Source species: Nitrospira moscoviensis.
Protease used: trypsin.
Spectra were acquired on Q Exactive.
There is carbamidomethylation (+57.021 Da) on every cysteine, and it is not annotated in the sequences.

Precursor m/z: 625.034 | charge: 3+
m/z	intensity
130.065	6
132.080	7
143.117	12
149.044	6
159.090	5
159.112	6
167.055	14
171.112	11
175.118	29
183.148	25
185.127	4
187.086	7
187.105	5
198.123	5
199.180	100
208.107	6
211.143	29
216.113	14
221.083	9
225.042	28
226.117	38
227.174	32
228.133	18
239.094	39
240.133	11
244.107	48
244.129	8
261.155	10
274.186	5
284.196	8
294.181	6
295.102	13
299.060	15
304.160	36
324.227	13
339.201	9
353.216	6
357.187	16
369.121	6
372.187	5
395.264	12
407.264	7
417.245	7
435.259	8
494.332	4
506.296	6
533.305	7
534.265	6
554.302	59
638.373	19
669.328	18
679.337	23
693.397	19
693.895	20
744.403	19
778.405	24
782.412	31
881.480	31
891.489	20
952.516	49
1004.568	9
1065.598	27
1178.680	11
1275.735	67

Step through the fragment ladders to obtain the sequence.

Precursor record: m/z 625.034 | charge 3+ | neutral mass 1872.080 Da.

y series, C-terminal end first, starting from the mass of water plus a proton (19.018):
y1 175.118: +156.100 = R
y2 304.160: +129.042 = E
y3 417.245: +113.085 = L/I
y4 554.302: +137.057 = H
y5 669.328: +115.026 = D
y6 782.412: +113.084 = L/I
y7 881.480: +99.068 = V
y8 952.516: +71.036 = A
y9 1065.598: +113.082 = L/I
y10 1178.680: +113.082 = L/I
y11 1275.735: +97.055 = P
Last y -> MH+ (whole peptide): 597.35 = a gap, left open

b series, read from the N-terminus, beginning at a proton (1.007):
b2 227.174: +226.167 = a mass that would fit L/I + L/I
b3 284.196: +57.022 = G

b 284.196 plus y 1275.735 differs from the neutral mass plus two protons by 314.16 = a gap consistent with K + W

Putting the steps together: [226.167]G[314.16]PLLAVLDHLER. This is not a full sequence. L is written for L/I.

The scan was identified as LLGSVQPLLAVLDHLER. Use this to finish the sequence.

226.167 = LL (calculated 226.168)
314.16 = SVQ (calculated 314.159)
The peptide's calculated mass is 1872.083 Da.

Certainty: firm
Assigned peaks:
  143.117 internal LG-CO
  159.112 internal SV-CO
  171.112 internal LG
  175.118 y(1)
  183.148 internal PL-CO
  185.127 internal LA
  187.105 internal SV
  198.123 internal QP-CO
  199.180 a(2)
  211.143 internal PL
  226.117 internal QP
  227.174 b(2)
  228.133 internal VQ
  244.129 internal GSV
  284.196 b(3)
  304.160 y(2)
  324.227 internal PLL
  339.201 internal QPL
  353.216 b(4)-H2O
  372.187 internal GSVQ
  395.264 internal PLLA
  417.245 y(3)
  494.332 internal PLLAV
  533.305 y(9)++
  554.302 y(4)
  638.373 y(11)++
  669.328 y(5)
  693.397 y(12)-H2O++
  693.895 y(12)-H2O++ M+1
  782.412 y(6)
  881.480 y(7)
  952.516 y(8)
  1065.598 y(9)
  1178.680 y(10)
  1275.735 y(11)
Likely co-fragmented peptide: GWLLVFLDER/2 at m/z 624.34, with b(2) 244.107, y(5) 679.337, y(6) 778.405, y(7) 891.489, y(8) 1004.568